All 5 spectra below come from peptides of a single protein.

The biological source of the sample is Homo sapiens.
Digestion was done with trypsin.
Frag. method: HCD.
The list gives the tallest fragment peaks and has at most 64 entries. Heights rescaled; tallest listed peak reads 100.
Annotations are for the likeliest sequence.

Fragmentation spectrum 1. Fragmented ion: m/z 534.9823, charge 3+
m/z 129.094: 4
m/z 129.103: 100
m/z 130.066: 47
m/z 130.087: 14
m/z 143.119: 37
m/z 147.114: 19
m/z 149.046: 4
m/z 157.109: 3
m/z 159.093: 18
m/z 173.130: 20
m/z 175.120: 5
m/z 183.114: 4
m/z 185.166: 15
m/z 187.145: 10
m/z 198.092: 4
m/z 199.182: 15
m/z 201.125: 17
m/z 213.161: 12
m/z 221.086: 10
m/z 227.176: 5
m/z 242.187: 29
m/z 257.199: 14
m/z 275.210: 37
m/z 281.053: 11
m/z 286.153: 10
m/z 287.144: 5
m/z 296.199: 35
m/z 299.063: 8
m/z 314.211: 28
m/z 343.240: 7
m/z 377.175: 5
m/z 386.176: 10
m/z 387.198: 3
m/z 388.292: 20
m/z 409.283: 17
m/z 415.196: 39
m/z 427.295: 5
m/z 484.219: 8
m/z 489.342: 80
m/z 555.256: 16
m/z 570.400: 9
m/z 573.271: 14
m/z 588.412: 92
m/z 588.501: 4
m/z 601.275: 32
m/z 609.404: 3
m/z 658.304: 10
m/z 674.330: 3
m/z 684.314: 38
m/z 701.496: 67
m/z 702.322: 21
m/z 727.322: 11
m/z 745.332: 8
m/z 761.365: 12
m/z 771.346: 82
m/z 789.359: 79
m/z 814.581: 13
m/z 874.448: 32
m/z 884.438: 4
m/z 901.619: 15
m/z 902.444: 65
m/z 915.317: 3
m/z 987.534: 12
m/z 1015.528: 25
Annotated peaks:
y(1)	147.114
y(2)	275.210
y(3)	388.292
y(4)	489.342
y(5)	588.412
y(6)	701.496
y(7)	814.581
y(8)	901.619
b(2)	286.153
b(3)	415.196
b(4)	601.275
b(5)	702.322
b(6)	789.359
b(7)	902.444
b(8)	1015.528
y(1)-H2O	129.103
y(1)-NH3	130.087
y(2)-H2O	257.199
y(5)-H2O	570.400
b(5)-H2O	684.314
b(6)-H2O	771.346
b(6)-H2O++	386.176
b(7)-H2O	884.438
a(3)	387.198
a(5)	674.330
a(6)	761.365
a(7)	874.448
a(8)	987.534
int. SL-CO	173.130
int. SL-H2O	183.114
int. LV-CO	185.166
int. LL-CO	199.182
int. SL	201.125
int. LV	213.161
int. LL	227.176
int. IK	242.187
int. SLL-H2O	296.199
int. SLL	314.211
int. LLVT	427.295
imm W	159.093
Proposed sequence: REEWTSLLVTIKK [very high]

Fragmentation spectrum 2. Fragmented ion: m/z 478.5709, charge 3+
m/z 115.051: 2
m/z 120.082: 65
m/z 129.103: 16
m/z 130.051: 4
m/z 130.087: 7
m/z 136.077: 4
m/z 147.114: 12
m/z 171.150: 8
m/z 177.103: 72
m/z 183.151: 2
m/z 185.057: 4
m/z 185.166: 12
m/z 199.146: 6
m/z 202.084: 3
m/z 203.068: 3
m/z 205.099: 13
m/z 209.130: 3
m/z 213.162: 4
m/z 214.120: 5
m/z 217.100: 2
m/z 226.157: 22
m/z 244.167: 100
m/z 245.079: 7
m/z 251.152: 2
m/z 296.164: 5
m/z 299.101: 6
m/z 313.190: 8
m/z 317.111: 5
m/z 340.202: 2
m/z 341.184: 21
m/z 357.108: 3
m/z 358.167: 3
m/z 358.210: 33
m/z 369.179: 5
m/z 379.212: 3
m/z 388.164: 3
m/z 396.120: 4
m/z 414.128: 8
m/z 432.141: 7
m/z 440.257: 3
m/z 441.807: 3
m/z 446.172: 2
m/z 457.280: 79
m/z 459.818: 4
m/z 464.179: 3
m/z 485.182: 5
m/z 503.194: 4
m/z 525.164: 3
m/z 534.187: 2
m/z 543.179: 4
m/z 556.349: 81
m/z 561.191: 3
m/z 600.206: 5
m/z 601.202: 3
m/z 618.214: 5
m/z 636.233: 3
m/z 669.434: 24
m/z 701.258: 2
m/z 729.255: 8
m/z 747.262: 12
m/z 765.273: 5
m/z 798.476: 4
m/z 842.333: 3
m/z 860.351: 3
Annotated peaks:
y(1)	147.114
y(2)	244.167
y(3)	358.210
y(4)	457.280
y(5)	556.349
y(6)	669.434
y(7)	798.476
b(2)	205.099
b(7)	636.233
b(8)	765.273
y(1)-H2O	129.103
y(1)-NH3	130.087
y(2)-H2O	226.157
y(3)-H2O	340.202
y(3)-NH3	341.184
y(4)-NH3	440.257
b(5)-H2O	388.164
b(6)-H2O	503.194
b(7)-H2O	618.214
b(8)-H2O	747.262
b(9)-H2O	860.351
a(2)	177.103
int. GG	115.051
int. VV-CO	171.150
int. SD-H2O	185.057
int. LV-CO	185.166
int. VV	199.146
int. GGS	202.084
int. SD	203.068
int. LV	213.162
int. VN	214.120
int. DE	245.079
int. VVN	313.190
int. GGSD	317.111
imm F	120.082
Proposed sequence: GFGGSDDELVVNPK [very high]

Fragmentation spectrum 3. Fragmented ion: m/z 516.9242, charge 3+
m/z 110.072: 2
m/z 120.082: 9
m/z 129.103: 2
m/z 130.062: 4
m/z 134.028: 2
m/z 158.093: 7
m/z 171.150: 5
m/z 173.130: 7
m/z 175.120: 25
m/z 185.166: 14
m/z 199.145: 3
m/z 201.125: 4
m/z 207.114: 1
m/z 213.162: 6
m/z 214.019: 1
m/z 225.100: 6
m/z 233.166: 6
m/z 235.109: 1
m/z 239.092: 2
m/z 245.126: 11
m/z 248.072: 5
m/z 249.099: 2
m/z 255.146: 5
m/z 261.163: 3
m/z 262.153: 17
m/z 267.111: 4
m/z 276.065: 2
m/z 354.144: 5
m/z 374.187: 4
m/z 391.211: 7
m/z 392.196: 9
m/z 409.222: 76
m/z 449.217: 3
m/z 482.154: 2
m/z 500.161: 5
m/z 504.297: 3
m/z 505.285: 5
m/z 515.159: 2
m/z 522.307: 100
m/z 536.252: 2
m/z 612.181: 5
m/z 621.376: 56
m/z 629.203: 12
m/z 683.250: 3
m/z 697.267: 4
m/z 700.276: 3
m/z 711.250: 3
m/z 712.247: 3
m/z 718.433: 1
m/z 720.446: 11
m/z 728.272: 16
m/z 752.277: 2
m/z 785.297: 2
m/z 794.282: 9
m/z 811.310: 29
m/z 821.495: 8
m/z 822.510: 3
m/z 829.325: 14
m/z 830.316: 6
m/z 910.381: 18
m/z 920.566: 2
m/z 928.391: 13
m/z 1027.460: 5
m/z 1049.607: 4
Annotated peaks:
y(1)	175.120
y(2)	262.153
y(3)	409.222
y(4)	522.307
y(5)	621.376
y(6)	720.446
y(7)	821.495
y(8)	920.566
y(9)	1049.607
b(2)	276.065
b(4)	500.161
b(5)	629.203
b(6)	728.272
b(7)	829.325
b(8)	928.391
b(9)	1027.460
y(1)-NH3	158.093
y(2)-NH3	245.126
y(3)-H2O	391.211
y(3)-NH3	392.196
y(4)-H2O	504.297
y(4)-NH3	505.285
b(5)-NH3	612.181
b(6)-NH3	711.250
b(7)-H2O	811.310
b(8)-H2O	910.381
a(2)	248.072
a(6)	700.276
int. VV-CO	171.150
int. VT-CO	173.130
int. VL-CO	185.166
int. VV	199.145
int. VT	201.125
int. FS-CO	207.114
int. VL	213.162
int. SH	225.100
int. LF-CO	233.166
int. FS	235.109
int. HE-H2O	249.099
int. LF	261.163
int. HE	267.111
int. SHE	354.144
imm H	110.072
imm F	120.082
Proposed sequence: N(+0.98)C(+57.02)SHEVTVVLFSR [very high]

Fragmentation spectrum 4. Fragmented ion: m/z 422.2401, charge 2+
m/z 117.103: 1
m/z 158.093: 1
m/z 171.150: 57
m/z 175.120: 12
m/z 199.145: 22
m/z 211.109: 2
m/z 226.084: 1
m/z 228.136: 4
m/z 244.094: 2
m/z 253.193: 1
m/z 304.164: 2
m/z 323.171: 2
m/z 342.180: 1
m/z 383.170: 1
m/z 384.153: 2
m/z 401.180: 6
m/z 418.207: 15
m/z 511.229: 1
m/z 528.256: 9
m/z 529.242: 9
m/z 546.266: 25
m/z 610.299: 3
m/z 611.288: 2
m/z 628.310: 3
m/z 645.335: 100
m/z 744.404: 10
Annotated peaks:
y(1)	175.120
y(2)	304.164
y(3)	418.207
y(4)	546.266
y(5)	645.335
y(5)++	323.171
y(6)	744.404
b(2)	199.145
y(1)-NH3	158.093
y(3)-NH3	401.180
y(4)-H2O	528.256
y(4)-NH3	529.242
y(5)-NH3	628.310
a(2)	171.150
int. NE-H2O	226.084
int. VQ	228.136
int. NE	244.094
int. VQN	342.180
Proposed sequence: VVVQNER [very high]

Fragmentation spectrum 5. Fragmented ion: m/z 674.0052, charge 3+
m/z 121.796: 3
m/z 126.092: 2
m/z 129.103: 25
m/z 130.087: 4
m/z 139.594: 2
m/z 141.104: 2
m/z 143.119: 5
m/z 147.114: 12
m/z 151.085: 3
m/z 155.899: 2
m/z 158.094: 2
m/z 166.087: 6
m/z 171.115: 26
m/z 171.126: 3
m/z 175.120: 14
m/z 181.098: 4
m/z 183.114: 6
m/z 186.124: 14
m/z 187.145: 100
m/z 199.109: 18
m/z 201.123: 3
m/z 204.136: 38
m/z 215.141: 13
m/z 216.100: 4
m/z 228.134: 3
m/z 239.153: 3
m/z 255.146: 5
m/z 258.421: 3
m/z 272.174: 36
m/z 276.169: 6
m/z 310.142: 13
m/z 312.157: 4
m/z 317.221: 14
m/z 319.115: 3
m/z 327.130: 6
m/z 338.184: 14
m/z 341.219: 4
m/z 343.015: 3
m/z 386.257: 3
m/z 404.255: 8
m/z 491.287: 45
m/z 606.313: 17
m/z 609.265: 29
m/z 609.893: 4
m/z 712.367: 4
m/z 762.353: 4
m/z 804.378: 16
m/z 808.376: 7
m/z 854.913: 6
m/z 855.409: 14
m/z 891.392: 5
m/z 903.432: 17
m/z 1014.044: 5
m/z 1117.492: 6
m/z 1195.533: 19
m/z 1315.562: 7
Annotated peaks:
y(1)	147.114
y(2)	204.136
y(3)	317.221
y(4)	404.255
y(5)	491.287
y(6)	606.313
y(8)	808.376
y(15)++	804.378
y(16)++	854.913
y(17)++	903.432
b(2)	215.141
y(1)-H2O	129.103
y(1)-NH3	130.087
y(2)-H2O	186.124
a(2)	187.145
int. LG-CO	143.119
int. LG	171.115
int. PT-H2O	181.098
int. SL-H2O	183.114
int. PT	199.109
int. SL	201.123
int. SQ	216.100
int. PTEEVR	712.367
Proposed sequence: TLPTEEVRSQASDDSSLGK [very high]

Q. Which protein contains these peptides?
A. GATOR1 complex protein DEPDC5 (DEPDC5, O75140).